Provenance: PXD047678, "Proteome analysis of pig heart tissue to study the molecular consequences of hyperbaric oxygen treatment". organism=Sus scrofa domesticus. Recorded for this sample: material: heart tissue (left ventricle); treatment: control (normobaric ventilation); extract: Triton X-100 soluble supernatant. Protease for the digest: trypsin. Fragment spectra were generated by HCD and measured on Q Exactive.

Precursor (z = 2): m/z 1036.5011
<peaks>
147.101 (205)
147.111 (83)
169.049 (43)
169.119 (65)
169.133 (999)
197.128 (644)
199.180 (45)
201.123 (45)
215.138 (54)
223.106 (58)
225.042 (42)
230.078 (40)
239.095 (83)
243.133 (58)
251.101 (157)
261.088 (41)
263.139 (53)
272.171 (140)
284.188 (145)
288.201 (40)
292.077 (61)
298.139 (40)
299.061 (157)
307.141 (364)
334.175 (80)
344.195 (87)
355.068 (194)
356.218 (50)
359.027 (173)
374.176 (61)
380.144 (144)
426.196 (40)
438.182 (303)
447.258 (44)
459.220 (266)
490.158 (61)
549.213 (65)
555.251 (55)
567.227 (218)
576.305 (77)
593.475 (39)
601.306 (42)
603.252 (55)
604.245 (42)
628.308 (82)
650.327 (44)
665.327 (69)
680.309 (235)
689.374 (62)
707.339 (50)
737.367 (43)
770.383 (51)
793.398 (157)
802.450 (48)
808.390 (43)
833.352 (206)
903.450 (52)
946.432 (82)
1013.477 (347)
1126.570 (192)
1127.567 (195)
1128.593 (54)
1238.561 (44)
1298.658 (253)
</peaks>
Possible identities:
1. PVFDGGMEIIGYIIEMC[+57.0215]K (prob. 0.99)
Elemental formula: C93H146N20O27S3
Precursor error: +2.3 ppm
Intensity explained: 62%
Bonds covered: 12 of 17
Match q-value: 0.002
Precursor neutral mass: 2070.988 Da
Order taken from the database: P1-V2, G5-E8, G11-Y12
Annotated peaks: 169.133: a2+; 197.128: b2+; 307.141: y2+; 1013.477: y8+; 438.182: y3+; 459.220: b4+; 680.309: y5+; 567.227: y4+; 833.352: b8+; 1127.567: y9+ iso1; 1126.570: y9+; 793.398: y6+; 344.195: b3+; 147.111: y1+; 946.432: b9+; 334.175: int. IGY; 549.213: y4-H2O+; 374.176: int. MEI; 292.077: int. MC[+57.0215]; 243.133: int. EI; 555.251: b6-H2O+; 215.138: int. EI-CO; 356.218: int. EII; 447.258: int. IIGY; 261.088: int. ME; 230.078: int. DGG